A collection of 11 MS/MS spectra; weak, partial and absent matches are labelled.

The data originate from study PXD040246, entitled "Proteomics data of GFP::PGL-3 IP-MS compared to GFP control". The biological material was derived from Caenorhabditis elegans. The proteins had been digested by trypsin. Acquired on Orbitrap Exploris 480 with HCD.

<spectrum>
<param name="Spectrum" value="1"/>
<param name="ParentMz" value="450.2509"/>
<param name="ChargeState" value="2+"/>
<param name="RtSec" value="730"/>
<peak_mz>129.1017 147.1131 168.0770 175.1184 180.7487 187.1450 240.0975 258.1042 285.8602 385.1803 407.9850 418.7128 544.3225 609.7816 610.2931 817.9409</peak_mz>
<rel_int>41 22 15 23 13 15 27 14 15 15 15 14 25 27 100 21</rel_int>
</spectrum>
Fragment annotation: none
Proposed peptide: unassigned

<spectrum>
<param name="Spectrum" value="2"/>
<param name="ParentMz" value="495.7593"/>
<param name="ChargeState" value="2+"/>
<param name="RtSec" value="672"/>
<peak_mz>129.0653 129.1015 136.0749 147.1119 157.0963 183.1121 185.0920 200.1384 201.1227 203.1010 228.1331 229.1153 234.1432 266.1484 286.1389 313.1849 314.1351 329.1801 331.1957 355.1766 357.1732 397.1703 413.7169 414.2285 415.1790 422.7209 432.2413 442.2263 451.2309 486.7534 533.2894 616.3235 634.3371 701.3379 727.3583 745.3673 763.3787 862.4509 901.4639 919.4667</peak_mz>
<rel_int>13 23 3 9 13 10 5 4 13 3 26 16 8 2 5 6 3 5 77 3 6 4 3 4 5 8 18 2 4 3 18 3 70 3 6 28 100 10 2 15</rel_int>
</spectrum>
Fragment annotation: none
Proposed peptide: none found

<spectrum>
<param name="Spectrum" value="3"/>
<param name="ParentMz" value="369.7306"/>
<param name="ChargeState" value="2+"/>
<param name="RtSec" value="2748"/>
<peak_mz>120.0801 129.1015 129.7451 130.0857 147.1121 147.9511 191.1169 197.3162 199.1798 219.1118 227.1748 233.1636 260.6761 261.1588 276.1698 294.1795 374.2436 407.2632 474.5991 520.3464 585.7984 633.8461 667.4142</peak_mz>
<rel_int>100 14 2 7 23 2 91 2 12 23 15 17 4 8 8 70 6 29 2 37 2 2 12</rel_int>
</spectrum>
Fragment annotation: none
Proposed peptide: unidentified

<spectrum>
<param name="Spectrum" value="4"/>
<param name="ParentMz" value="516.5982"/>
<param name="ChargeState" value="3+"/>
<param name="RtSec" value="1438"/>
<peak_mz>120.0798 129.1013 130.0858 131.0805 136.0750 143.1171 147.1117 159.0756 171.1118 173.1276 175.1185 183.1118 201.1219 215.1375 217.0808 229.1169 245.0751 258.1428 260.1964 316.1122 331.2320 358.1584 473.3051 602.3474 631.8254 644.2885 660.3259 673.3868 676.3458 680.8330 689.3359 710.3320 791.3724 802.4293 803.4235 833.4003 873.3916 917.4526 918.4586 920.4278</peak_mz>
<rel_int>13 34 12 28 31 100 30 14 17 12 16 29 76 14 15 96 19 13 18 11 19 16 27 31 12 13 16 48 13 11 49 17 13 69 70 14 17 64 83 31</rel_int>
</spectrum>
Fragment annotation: y1+ = 147.1117, y6+ = 676.3458, y11++ = 631.8254, y12++ = 689.3359, b2+ = 171.1118, y1-H2O+ = 129.1013, y1-NH3+ = 130.0858, a2+ = 143.1171, a3+ = 258.1428, internal ELD = 358.1584
Proposed peptide: AVDTELDKTGIEEK
Match probability: 90%
Bonds covered: 4 of 13 | Species: Caenorhabditis elegans

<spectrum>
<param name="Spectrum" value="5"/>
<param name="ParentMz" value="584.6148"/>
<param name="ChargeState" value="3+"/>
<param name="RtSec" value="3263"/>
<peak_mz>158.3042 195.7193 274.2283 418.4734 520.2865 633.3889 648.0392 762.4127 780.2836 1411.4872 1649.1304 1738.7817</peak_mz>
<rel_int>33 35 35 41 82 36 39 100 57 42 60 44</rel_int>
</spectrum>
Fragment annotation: y4+ = 520.2865, y6+ = 762.4127, b7+ = 780.2836
Proposed peptide: AM[Oxidation]M[Oxidation]GEIDPIELPFTR
Match probability: 60%

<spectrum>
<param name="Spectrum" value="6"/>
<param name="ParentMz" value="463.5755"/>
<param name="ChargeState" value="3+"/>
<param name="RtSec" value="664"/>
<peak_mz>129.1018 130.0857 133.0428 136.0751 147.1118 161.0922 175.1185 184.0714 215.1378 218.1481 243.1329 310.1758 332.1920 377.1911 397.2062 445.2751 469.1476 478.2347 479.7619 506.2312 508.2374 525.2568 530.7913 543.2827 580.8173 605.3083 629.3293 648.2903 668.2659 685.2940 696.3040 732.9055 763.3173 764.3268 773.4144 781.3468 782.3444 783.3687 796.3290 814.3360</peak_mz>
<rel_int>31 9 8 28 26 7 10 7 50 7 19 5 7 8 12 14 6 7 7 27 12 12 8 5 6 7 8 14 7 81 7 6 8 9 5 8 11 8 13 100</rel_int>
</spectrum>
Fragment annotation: y1+ = 147.1118, y2+ = 218.1481, y3+ = 332.1920, y4+ = 445.2751, y7+ = 773.4144, y9++ = 479.7619, y11++ = 580.8173, y1-H2O+ = 129.1018, y1-NH3+ = 130.0857, y12-NH3++ = 629.3293
Proposed peptide: NNTTGKNDVINAK
Match probability: 90%
Bonds covered: 7 of 12 | Species: Caenorhabditis elegans

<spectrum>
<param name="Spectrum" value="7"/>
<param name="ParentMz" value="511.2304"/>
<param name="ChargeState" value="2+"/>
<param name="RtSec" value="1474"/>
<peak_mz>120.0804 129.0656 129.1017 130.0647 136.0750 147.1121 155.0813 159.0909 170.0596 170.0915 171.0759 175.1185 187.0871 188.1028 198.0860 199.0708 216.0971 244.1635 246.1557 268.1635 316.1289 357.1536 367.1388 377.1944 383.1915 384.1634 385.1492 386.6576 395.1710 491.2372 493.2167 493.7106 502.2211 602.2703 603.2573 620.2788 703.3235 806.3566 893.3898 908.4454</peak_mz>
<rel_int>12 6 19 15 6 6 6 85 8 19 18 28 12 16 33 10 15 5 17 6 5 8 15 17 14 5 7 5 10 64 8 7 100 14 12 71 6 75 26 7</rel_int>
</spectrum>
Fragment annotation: none
Proposed peptide: no peptide assigned

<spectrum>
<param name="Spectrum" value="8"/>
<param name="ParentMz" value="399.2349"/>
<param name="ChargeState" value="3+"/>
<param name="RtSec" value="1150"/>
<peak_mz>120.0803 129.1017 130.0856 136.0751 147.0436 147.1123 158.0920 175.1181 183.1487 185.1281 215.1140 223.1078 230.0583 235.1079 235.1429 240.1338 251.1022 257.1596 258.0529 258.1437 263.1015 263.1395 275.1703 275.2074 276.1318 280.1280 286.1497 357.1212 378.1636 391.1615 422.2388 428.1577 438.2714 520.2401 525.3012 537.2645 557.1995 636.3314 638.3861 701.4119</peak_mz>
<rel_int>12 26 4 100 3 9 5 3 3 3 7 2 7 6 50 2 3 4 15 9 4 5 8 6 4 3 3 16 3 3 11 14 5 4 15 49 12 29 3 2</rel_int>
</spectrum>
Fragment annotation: none
Proposed peptide: unknown

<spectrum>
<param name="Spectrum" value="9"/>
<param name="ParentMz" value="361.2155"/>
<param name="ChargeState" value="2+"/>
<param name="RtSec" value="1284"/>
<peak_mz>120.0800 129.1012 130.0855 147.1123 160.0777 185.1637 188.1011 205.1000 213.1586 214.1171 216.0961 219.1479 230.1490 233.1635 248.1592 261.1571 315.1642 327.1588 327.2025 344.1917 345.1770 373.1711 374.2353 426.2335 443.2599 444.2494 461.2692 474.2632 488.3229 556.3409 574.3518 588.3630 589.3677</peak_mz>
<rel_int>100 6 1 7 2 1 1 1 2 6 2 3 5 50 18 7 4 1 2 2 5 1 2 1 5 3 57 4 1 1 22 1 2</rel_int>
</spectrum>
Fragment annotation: y1+ = 147.1123, y2+ = 248.1592, y6+ = 574.3518, b5+ = 474.2632, y1-H2O+ = 129.1012, y1-NH3+ = 130.0855, y2-H2O+ = 230.1490, y6-H2O+ = 556.3409, internal GAVV = 327.2025, imm F = 120.0800
Proposed peptide: FGAVVTK
Match probability: 80%

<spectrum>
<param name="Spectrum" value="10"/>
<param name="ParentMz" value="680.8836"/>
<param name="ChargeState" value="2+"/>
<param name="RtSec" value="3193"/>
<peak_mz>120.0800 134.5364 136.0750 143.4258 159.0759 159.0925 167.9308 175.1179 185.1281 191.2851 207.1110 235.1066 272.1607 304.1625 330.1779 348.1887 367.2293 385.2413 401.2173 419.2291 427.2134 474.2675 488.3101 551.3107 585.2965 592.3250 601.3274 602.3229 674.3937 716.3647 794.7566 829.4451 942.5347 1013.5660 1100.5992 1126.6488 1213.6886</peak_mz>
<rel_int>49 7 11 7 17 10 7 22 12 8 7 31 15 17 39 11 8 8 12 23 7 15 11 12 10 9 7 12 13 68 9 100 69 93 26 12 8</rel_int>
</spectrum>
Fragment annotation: none
Proposed peptide: none found

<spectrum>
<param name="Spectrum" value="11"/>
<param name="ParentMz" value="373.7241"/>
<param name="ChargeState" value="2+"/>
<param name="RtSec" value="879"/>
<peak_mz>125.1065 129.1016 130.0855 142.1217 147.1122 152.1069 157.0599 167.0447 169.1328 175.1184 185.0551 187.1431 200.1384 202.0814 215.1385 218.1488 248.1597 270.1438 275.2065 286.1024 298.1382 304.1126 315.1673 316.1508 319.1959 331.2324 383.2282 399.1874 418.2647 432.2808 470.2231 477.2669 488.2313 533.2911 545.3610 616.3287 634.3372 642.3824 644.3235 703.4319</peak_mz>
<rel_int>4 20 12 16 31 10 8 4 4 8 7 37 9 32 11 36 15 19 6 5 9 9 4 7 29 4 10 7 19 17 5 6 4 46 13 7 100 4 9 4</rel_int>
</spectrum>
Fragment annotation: y1+ = 147.1122, y2+ = 248.1597, y3+ = 319.1959, y4+ = 432.2808, y5+ = 545.3610, b2+ = 202.0814, b3+ = 315.1673, y1-H2O+ = 129.1016, y1-NH3+ = 130.0855, y6-NH3+ = 642.3824, b2-NH3+ = 185.0551, b3-NH3+ = 298.1382
Proposed peptide: SNIIATK
Match probability: 90%
Bonds covered: 5 of 6 | Species: Caenorhabditis elegans